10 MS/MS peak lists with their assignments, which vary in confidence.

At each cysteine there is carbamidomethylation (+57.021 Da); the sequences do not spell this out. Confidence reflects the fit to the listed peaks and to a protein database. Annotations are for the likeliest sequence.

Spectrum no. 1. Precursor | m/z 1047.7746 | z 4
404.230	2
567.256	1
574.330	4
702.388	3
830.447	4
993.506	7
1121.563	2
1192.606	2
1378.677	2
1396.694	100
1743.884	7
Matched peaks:
1396.694 → y13
1378.677 → y13-H2O
Candidates, best first: {"AIELVNVVSRFFANHM[+15.9949]IHNYGTDFSTNGIAKDYVSNK": "55%"}
Precursor neutral mass: 4187.069 Da

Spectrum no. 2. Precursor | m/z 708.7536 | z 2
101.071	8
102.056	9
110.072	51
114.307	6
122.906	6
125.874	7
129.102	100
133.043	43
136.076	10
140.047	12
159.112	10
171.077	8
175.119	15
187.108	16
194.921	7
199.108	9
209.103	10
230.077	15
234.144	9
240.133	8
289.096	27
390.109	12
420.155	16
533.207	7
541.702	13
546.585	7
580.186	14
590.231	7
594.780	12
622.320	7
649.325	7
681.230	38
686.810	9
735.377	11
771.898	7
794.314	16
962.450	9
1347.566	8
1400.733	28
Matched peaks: nothing assigned
Candidates, best first: no reliable match
Precursor neutral mass: 1415.493 Da

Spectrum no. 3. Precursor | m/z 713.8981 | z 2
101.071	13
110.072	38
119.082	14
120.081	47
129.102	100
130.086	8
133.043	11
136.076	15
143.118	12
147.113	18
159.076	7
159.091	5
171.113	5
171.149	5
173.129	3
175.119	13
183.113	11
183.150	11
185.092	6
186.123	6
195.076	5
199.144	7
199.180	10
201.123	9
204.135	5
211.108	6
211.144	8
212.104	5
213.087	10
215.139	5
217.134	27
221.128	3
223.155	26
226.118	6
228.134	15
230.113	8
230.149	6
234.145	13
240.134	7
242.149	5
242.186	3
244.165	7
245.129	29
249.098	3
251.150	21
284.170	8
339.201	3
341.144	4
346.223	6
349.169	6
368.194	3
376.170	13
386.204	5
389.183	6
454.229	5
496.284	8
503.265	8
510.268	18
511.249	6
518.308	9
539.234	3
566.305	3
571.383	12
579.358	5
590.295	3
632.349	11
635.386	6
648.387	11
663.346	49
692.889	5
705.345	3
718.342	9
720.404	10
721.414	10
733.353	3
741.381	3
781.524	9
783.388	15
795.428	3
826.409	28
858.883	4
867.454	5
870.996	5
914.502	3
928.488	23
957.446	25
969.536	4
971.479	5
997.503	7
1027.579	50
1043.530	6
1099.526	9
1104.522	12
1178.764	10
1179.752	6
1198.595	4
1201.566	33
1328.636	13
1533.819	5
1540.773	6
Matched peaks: nothing assigned
Candidates, best first: not identified
Precursor neutral mass: 1425.782 Da

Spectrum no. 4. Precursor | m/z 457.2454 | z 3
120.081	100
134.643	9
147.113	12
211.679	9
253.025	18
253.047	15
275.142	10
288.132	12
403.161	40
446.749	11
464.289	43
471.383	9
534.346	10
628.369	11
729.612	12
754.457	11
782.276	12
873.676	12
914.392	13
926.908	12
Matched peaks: nothing assigned
Candidates, best first: no reliable match
Precursor neutral mass: 1368.714 Da

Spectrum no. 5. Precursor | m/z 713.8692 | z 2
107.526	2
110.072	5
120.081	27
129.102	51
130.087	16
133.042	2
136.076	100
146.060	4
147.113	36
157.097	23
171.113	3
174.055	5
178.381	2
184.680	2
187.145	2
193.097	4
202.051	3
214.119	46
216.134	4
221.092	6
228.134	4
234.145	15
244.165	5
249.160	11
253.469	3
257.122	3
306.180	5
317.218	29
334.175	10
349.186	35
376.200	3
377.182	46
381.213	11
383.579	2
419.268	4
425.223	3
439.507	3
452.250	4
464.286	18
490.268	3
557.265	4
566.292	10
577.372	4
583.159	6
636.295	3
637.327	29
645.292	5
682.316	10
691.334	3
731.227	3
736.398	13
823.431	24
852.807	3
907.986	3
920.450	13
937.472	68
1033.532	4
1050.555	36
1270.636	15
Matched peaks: nothing assigned
Candidates, best first: no peptide assigned
Precursor neutral mass: 1425.724 Da

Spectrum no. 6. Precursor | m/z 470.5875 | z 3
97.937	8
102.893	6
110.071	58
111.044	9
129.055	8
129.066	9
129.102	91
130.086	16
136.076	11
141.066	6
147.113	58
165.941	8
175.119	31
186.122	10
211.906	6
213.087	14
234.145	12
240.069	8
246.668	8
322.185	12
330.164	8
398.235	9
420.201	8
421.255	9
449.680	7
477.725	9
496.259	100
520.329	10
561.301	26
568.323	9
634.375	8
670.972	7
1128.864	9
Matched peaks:
129.102 → y1-H2O
110.071 → Imm-H
147.113 → y1
561.301 → y5
130.086 → y1-NH3
234.145 → y2
322.185 → b3
520.329 → b5
421.255 → b4
634.375 → b6
Candidates, best first: {"IAHVVNTNNNVSK": "98%"}
Mods: none
Elemental formula: C59H100N20O20
Source protein: OCEL domain-containing protein (NEMVEDRAFT_v1g219570, A7SYM2)
Protein positions: 390-402
Precursor neutral mass: 1408.741 Da

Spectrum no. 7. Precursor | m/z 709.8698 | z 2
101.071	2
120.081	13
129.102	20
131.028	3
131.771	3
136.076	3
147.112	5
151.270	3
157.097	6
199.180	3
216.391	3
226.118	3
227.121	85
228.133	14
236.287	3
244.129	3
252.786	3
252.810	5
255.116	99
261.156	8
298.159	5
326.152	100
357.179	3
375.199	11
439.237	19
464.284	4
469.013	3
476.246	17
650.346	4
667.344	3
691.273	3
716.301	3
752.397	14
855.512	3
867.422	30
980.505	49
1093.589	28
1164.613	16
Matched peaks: nothing assigned
Candidates, best first: unassigned
Precursor neutral mass: 1417.725 Da

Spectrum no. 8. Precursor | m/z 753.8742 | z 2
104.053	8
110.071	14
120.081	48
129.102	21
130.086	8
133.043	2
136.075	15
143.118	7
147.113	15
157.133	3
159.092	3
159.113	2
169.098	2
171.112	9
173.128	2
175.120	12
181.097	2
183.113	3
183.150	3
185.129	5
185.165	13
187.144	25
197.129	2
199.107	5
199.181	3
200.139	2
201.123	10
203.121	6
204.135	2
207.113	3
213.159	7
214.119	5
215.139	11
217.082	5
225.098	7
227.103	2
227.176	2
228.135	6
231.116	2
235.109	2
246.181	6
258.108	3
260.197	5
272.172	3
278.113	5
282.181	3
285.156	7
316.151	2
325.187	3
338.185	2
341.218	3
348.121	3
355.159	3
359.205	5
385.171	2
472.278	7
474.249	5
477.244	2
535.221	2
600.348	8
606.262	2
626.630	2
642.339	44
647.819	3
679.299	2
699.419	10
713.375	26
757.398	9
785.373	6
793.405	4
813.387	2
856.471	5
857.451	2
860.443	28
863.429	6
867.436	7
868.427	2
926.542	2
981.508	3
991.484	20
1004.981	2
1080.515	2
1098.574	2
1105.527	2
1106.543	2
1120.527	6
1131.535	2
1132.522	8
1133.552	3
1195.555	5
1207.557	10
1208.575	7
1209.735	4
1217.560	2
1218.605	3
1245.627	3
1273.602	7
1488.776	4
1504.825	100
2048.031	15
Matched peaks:
120.081 → Imm-F
642.339 → y6
860.443 → y8
713.375 → y7
991.484 → y9
175.120 → y1
201.123 → b2
1207.557 → y11
104.053 → Imm-M
1120.527 → y10
474.249 → y4
183.113 → b2-H2O
282.181 → b3-H2O
348.121 → internal SEM
173.128 → a2
316.151 → internal VSE
Candidates, best first: {"LSVSEMFAPAPAMR": "99%"}
Mods: none
Elemental formula: C66H107N17O19S2
Source protein: Phospholysine phosphohistidine inorganic pyrophosphate phosphatase (NEMVEDRAFT_v1g190669, A7SK19)
Protein positions: 77-90
Precursor neutral mass: 1505.734 Da

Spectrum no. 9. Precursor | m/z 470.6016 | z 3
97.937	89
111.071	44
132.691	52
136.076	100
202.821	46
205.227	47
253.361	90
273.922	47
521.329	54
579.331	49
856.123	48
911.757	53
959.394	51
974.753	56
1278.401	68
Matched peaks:
521.329 → y4
Candidates, best first: {"RLQFAICFRAK": "30%"}
Precursor neutral mass: 1408.783 Da

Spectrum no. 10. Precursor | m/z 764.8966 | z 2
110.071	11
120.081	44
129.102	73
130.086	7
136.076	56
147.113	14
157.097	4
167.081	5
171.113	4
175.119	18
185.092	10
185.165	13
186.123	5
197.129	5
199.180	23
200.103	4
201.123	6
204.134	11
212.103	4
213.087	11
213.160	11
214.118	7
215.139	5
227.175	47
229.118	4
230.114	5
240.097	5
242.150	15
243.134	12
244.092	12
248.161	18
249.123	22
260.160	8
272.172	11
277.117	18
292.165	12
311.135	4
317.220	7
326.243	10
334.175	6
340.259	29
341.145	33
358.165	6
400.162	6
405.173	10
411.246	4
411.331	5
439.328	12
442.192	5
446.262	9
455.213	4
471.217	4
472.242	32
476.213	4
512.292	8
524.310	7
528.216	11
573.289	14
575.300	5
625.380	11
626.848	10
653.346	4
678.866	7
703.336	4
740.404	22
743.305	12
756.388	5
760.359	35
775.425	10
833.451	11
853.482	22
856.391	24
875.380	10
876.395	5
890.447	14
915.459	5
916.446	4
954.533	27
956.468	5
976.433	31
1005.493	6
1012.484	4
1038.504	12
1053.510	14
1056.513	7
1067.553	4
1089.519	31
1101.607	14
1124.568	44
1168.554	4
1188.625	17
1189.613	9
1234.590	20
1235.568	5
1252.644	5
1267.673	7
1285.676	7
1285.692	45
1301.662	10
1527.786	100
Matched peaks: nothing assigned
Candidates, best first: no peptide assigned
Precursor neutral mass: 1527.779 Da

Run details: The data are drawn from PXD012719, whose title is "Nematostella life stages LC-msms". Source species: Nematostella vectensis. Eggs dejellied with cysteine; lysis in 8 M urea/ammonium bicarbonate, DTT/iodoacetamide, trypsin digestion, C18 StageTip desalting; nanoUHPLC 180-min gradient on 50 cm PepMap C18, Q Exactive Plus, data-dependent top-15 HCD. Peptides were produced with trypsin as the protease. The software merged each recognised isotope cluster into one peak at charge 1.